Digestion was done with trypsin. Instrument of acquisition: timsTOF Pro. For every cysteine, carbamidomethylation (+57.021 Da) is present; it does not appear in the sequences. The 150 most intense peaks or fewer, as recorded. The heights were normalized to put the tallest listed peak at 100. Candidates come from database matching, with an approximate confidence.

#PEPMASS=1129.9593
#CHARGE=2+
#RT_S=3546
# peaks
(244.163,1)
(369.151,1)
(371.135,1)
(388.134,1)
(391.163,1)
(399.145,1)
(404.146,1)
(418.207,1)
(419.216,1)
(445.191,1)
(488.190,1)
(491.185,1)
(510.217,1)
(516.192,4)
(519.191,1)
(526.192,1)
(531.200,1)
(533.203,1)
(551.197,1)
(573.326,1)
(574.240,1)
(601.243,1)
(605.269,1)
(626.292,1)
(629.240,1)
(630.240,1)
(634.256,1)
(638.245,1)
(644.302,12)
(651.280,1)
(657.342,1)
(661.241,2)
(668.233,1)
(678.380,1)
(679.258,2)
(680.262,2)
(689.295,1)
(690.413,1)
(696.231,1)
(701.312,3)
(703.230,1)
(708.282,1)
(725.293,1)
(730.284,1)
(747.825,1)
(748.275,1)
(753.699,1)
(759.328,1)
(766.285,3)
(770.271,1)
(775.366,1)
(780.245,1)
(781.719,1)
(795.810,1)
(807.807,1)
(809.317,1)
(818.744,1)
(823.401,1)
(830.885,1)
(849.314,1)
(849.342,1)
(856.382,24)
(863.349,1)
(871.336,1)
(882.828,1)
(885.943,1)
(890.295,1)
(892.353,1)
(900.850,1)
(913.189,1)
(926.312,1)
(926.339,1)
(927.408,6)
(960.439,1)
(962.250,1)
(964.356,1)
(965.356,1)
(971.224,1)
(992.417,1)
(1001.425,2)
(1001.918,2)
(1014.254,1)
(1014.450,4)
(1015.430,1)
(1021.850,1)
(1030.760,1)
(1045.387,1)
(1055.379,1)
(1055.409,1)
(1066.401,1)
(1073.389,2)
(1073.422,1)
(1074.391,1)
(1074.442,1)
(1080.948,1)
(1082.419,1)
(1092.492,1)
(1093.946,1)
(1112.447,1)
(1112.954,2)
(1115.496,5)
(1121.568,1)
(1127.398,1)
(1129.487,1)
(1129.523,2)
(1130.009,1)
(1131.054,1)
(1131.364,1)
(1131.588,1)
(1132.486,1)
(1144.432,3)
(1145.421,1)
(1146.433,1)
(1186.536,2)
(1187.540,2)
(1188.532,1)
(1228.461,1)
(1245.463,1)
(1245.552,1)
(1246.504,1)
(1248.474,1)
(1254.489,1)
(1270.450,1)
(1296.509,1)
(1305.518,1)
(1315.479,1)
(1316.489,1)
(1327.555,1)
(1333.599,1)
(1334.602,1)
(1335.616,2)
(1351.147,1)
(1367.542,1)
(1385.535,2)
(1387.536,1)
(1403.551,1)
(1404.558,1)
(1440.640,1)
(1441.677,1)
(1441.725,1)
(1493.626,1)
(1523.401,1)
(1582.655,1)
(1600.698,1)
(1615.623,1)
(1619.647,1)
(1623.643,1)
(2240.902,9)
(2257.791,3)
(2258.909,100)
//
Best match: EEEQYSCFATSAPDPEYVH (high, 99%)
Mods: only the fixed ones | Precursor error: -3.1 ppm | Matched intensity: 69% | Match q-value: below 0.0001 | Measured neutral mass: 2257.904 Da | Order taken from the database: P15-E16, Y17-H19
Ion assignments:
388.134 → b3
418.207 → y3
516.192 → b4
626.292 → y5-H2O
644.302 → y5
661.241 → b5-H2O
679.258 → b5
680.262 → b5 13C
701.312 → internal PDPEYV
748.275 → b6-H2O
759.328 → y6
766.285 → b6
856.382 → y7
926.312 → b7
927.408 → y8
1014.450 → y9
1045.387 → a8
1055.379 → b8-H2O
1073.389 → b8
1074.391 → b8 13C
1115.496 → y10
1127.398 → b9-NH3
1144.432 → b9
1186.536 → y11
1187.540 → y11 13C
1245.463 → b10
1315.479 → b11-NH3
1316.489 → b11-NH3 13C
1333.599 → y12
1334.602 → y12 13C
1385.535 → b12-H2O
1403.551 → b12
1404.558 → b12 13C
1493.626 → y13
1615.623 → b14
2258.909 → precursor